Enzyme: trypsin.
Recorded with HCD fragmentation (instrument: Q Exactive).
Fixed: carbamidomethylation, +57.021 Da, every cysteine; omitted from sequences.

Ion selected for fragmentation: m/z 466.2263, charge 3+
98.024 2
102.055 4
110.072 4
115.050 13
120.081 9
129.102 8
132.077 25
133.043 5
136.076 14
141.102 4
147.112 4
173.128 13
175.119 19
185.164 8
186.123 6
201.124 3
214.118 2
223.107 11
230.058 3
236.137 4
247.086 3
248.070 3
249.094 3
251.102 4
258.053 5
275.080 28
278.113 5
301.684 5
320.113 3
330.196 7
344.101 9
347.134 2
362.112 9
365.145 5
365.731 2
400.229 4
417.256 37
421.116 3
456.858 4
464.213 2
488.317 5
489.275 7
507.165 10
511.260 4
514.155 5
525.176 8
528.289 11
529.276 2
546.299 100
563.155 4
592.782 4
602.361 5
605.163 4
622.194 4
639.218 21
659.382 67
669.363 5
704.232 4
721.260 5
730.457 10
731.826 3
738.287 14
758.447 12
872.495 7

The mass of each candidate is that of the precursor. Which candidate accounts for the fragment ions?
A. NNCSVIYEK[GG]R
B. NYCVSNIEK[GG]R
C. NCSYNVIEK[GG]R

C; NCSYNVIEK[GG]R.

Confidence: very strong, 99%
Matched peaks: 102.055 = imm. E | 133.043 = imm. C(cam) | 136.076 = imm. Y | 175.119 = y1 | 186.123 = internal NV-CO | 214.118 = internal NV | 223.107 = internal SY-CO | 230.058 = internal CS-H2O | 247.086 = a2 | 248.070 = internal CS | 251.102 = internal SY | 258.053 = b2-NH3 | 275.080 = b2 | 278.113 = internal YN | 330.196 = y4^2 | 344.101 = b3-H2O | 347.134 = internal SYN-H2O | 362.112 = b3 | 365.145 = internal SYN | 400.229 = y2-NH3 | 417.256 = y2 | 464.213 = internal SYNV | 507.165 = b4-H2O | 525.176 = b4 | 528.289 = y3-H2O | 529.276 = y3-NH3 | 546.299 = y3 | 622.194 = b5-NH3 | 639.218 = b5 | 659.382 = y4 | 721.260 = b6-NH3 | 738.287 = b6 | 758.447 = y5 | 872.495 = y6